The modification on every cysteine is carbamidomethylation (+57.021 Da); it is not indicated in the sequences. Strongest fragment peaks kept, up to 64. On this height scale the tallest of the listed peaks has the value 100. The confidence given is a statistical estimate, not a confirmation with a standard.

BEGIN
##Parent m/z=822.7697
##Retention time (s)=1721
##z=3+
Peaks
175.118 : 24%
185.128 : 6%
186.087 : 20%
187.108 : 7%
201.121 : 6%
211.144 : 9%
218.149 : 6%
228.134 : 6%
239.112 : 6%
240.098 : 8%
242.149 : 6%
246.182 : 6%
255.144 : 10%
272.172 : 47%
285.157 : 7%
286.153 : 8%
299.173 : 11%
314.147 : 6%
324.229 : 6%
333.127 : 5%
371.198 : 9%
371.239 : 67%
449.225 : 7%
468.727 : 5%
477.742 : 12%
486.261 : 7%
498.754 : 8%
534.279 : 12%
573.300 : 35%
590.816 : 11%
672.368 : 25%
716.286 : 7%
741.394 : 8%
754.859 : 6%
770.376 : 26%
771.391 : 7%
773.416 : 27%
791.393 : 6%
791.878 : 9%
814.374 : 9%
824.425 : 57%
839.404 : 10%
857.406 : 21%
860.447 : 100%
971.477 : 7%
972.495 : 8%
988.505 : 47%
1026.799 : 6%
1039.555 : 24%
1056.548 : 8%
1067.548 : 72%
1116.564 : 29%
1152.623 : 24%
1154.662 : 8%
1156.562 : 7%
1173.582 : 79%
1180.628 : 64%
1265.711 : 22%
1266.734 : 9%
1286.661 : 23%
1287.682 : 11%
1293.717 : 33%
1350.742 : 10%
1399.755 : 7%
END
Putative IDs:
#1 ALNGREESPLLIGQQSTVSDVPR, 0.99
Mods: none | Monoisotopic mass: 2465.2874 Da | Precursor mass error: -0.1 ppm | Backbone bonds with an ion: 18 of 22 | Organism: Homo sapiens | Neutral mass: 2465.287 Da
Marked peaks: y8 = 860.447, y11 = 1173.582, b10 = 1067.548, y3 = 371.239, b11 = 1180.628, y2 = 272.172, y9 = 988.505, y5 = 573.300, b12 = 1293.717, y10 = 1116.564, y7 = 773.416, b7 = 770.376, y6 = 672.368, a10 = 1039.555, y1 = 175.118, y12 = 1286.661, b8 = 857.406, int GQ = 186.087, b10(2+) = 534.279, b9(2+) = 477.742, b3 = 299.173, b11(2+) = 590.816, b8-H2O = 839.404, y2-NH3 = 255.144, b13 = 1350.742, int PL = 211.144, int RE = 286.153, int LNG = 285.157, y13 = 1399.755, int VS = 187.108, y11-NH3 = 1156.562, y4 = 486.261, y9-NH3 = 971.477, int LN = 228.134, int TV = 201.121, int PLL = 324.229, int GQQ = 314.147, b2 = 185.128, b9-H2O(2+) = 468.727

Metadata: Origin (species): Homo sapiens. Sample details: material: lung tissue; clinical group: lung squamous cell carcinoma tumor; method: label-free LC-MS/MS, Q Exactive, basic reversed-phase fractionation; fraction: bRPLC fraction 04. Method used for fragmentation: HCD.